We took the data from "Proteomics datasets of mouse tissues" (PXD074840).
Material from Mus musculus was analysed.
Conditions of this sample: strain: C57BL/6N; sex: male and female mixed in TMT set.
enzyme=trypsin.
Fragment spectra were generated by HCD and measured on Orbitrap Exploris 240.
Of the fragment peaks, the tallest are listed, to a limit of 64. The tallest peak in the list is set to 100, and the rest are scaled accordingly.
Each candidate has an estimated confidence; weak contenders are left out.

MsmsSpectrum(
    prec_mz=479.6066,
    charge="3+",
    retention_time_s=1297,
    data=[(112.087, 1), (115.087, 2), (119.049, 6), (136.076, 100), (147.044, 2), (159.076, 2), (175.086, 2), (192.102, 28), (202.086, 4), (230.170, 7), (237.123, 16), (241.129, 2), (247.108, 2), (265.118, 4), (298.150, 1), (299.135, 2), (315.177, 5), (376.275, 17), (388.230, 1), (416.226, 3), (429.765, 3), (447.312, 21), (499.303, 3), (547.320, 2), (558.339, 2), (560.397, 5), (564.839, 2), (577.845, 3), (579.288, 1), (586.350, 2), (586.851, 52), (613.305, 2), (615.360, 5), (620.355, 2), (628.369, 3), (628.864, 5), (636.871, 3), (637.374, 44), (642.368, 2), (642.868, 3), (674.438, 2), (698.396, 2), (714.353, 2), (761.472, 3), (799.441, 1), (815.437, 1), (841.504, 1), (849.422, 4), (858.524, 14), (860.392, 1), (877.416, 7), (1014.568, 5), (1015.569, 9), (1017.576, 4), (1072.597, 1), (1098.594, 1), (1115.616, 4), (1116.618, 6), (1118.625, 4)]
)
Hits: {"YTGTRPSNLAK(+229.16)": "99%"}
Modified residues: a TMT 6/10/11-plex tag on K11
Formula: C60[13C]4H106N17[15N]O19
Monoisotopic mass: 1435.7986 Da
Mass error: -0.4 ppm
Cleavages seen: 9 of 10
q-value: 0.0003
Neutral mass: 1435.798 Da
Identified fragments: Imm-R-NH3 at 112.087, Imm-Y at 136.076, TG internal at 159.076, intact tag at 230.170, a2 at 237.123, b2-H2O at 247.108, b2 at 265.118, PSN internal at 299.135, GTR internal at 315.177, y1 at 376.275, TGTR internal at 416.226, y6²⁺ at 429.765, y2 at 447.312, y7-NH3²⁺ at 499.303, y8²⁺ at 558.339, y3 at 560.397, y9-H2O²⁺ at 577.845, b5 at 579.288, y9²⁺ at 586.851, y10-H2O²⁺ at 628.369, y10-NH3²⁺ at 628.864, y10²⁺ at 637.374, y4 at 674.438, y5 at 761.472, y6-NH3 at 841.504, a8 at 849.422, y6 at 858.524, b8-NH3 at 860.392, b8 at 877.416